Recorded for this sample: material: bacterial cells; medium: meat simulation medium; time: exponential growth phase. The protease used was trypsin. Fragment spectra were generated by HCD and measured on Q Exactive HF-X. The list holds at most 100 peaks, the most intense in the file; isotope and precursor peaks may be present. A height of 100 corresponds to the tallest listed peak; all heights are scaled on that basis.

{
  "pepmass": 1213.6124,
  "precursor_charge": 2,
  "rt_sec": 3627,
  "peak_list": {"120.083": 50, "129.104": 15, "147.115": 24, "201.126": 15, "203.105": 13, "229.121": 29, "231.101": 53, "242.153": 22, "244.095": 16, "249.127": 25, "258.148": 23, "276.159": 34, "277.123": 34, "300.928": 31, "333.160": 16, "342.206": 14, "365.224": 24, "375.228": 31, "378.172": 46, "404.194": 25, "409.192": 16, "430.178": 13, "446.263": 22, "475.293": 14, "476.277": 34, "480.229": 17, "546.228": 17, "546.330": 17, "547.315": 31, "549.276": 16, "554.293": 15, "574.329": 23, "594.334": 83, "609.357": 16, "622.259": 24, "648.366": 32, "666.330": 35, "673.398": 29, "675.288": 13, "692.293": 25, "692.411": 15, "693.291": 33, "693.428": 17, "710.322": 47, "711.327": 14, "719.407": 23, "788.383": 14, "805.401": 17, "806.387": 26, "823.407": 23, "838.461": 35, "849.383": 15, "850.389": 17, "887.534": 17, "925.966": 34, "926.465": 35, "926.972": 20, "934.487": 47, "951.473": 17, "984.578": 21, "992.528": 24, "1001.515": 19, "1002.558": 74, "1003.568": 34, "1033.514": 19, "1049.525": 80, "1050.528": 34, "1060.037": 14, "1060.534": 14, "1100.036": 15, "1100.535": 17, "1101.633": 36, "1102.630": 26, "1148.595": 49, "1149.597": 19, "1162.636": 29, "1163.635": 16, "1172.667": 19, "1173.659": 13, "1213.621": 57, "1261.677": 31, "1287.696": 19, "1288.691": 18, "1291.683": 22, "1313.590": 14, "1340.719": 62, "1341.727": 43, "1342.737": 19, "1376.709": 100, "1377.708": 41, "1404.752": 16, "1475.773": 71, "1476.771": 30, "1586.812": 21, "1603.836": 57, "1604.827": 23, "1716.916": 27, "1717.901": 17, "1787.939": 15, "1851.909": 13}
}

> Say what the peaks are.
147.115: y1
276.159: y2
375.228: y3
476.277: y4
547.315: y5
648.366: y6
719.407: y7
934.487: y9
1049.525: y10
1148.595: y11
1261.677: y12
1376.709: y13
1475.773: y14
1603.836: y15
1716.916: y16
231.101: b2
378.172: b3
710.322: b6
823.407: b7
951.473: b8
129.104: y1-H2O
258.148: y2-H2O
1586.812: y15-NH3
622.259: b5-NH3
693.291: b6-NH3
805.401: b7-H2O
806.387: b7-NH3
1033.514: b9-NH3
203.105: a2
1213.621: precursor^2
201.126: TV internal
229.121: DL internal
242.153: LQ internal
249.127: EF-CO internal
277.123: EF internal
333.160: FNA internal
409.192: FFN internal
480.229: FFNA internal
120.083: immonium F
711.327: b6 isotope
1050.528: y10 isotope
1149.597: y11 isotope
1377.708: y13 isotope
1476.771: y14 isotope
1604.827: y15 isotope

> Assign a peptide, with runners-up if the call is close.
TEFFNALQVDLVDSQATATVEK, 90%

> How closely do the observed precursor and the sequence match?
Calculated m/z 1213.6079 implies an error of +3.7 ppm.

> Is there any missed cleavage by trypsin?
No missed sites.

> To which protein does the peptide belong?
Oxidoreductase (RAK27_09915, A0AAW9K2N1, Carnobacterium maltaromaticum), residues 2 to 23.